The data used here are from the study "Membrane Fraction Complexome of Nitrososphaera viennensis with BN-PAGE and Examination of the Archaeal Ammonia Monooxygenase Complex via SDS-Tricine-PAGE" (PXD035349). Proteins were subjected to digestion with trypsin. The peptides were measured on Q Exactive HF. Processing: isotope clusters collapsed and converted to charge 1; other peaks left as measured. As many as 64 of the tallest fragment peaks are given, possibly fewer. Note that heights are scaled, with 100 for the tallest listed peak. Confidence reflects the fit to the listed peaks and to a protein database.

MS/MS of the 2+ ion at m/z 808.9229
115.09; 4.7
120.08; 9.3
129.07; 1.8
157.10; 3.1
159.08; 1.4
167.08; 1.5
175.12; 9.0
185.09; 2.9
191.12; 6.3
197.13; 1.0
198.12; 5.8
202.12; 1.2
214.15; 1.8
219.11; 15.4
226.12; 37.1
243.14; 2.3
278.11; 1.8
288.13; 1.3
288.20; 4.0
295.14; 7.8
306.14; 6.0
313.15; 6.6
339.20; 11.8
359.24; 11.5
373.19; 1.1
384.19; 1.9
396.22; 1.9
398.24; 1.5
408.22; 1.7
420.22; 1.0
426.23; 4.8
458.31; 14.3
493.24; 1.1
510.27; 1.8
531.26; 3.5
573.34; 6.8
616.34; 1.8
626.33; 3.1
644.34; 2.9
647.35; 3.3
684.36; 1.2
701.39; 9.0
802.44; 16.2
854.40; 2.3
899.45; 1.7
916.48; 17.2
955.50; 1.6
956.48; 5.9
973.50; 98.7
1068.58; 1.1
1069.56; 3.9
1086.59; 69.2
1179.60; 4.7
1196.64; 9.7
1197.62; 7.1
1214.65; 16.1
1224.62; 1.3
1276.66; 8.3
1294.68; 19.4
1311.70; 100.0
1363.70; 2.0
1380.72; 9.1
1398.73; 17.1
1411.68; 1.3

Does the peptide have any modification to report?
None.

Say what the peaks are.
- y1 +R, 175.12
- y2 +L, 288.20
- y3 +A, 359.24
- y4 +V, 458.31
- y5 +D, 573.34
- y6 +Q, 701.39
- y7 +T, 802.44
- y8 +N, 916.48
- y9 +G, 973.50
- y10 +L, 1086.59
- y11 +Q, 1214.65
- y12 +P, 1311.70
- y13 +S, 1398.73
- b2 +FA, 219.11
- b3 +S, 306.14
- b5 +PQ, 531.26
- b6 +L, 644.34
- y6-NH3, 684.36
- y8-NH3, 899.45
- y9-H2O, 955.50
- y9-NH3, 956.48
- y10-H2O, 1068.58
- y10-NH3, 1069.56
- y11-H2O, 1196.64
- y11-NH3, 1197.62
- y12-NH3, 1294.68
- y12-H2O++, 647.35
- y13-H2O, 1380.72
- b3-H2O, 288.13
- b6-H2O, 626.33
- a2, 191.12
- a6, 616.34
- int. SP-CO, 157.10
- int. AS, 159.08
- int. SP-H2O, 167.08
- int. SP, 185.09
- int. PQ-CO, 198.12
- int. PQ, 226.12
- int. SPQ-H2O, 295.14
- int. SPQ, 313.15
- int. PQL, 339.20
- int. ASPQ, 384.19
- int. PQLG, 396.22
- int. SPQL, 426.23
- int. PQLGN, 510.27
- imm. F, 120.08

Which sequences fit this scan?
{"FASPQLGNTQDVALR": 0.99}

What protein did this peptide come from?
ABC uptake transporter, substrate-binding protein (NVIE_024150, A0A060HND3), residues 160 to 174.

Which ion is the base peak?
The peak at m/z 1311.70 is y12: the last 12 residues (PQLGNTQDVALR), charge 1+.